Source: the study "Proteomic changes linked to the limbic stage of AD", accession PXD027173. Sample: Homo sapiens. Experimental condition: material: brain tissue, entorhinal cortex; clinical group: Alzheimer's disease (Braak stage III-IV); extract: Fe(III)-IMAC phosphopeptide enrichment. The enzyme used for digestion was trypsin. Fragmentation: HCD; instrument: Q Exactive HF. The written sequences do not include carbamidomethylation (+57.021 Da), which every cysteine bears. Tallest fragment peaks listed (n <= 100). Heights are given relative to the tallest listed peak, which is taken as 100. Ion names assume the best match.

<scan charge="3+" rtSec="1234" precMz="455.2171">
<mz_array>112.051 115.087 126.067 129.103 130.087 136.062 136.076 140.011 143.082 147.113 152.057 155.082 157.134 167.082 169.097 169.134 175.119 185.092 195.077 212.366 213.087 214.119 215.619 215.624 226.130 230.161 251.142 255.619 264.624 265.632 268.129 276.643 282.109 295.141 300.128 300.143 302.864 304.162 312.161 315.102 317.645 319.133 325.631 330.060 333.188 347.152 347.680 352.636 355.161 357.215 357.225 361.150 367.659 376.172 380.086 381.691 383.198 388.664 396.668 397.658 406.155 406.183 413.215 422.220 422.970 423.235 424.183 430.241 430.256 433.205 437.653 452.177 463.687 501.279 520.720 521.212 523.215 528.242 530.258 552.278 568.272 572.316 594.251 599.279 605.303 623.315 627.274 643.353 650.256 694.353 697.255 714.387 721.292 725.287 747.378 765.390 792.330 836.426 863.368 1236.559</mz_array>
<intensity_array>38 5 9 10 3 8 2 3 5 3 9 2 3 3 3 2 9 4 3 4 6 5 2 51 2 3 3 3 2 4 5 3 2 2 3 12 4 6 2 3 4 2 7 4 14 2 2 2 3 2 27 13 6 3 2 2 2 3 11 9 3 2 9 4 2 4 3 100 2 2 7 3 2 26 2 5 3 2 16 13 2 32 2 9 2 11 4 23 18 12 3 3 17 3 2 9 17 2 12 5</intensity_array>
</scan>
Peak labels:
y(1) +R: 175.12
y(3) +GT: 333.19
y(4) +P: 430.24
y(4)^2+: 215.62
y(5) +A: 501.28
y(5)^2+: 251.14
y(6) +A: 572.32
y(7) +A: 643.35
y(8) +A: 714.39
y(9)^2+ +E: 422.22
b(4): 521.21
b(5) +E: 650.26
b(5)^2+: 325.63
b(6) +A: 721.29
b(6)^2+: 361.15
b(7) +A: 792.33
b(7)^2+: 396.67
b(8) +A: 863.37
y(4)-NH3: 413.22
b(4)-H3PO4: 423.24
b(5)-H3PO4: 552.28
b(5)-H3PO4^2+: 276.64
b(6)-H3PO4: 623.32
b(6)-H3PO4^2+: 312.16
b(6)-NH3^2+: 352.64
b(7)-H3PO4: 694.35
b(7)-H3PO4^2+: 347.68
b(8)-H3PO4: 765.39
b(8)-H3PO4^2+: 383.20
b(9)-H3PO4: 836.43
int AA-CO: 115.09
int AA: 143.08
int PG: 155.08
int AP: 169.10
int AAA: 214.12
int PQE: 355.16
int PQEAAA: 568.27
Proposed peptides:
- KS(ph)PQEAAAAPGTR (confidence 99%)
PTMs: phosphorylation on S2; Calculated monoisotopic mass: 1362.6293 Da; Bonds covered: 8 of 12; Source protein: CRACD-like protein (CRACDL, Q6NV74); Location: 652-664; Organism: Homo sapiens; Residues the ladder does not order: K1-Q4, G11-T12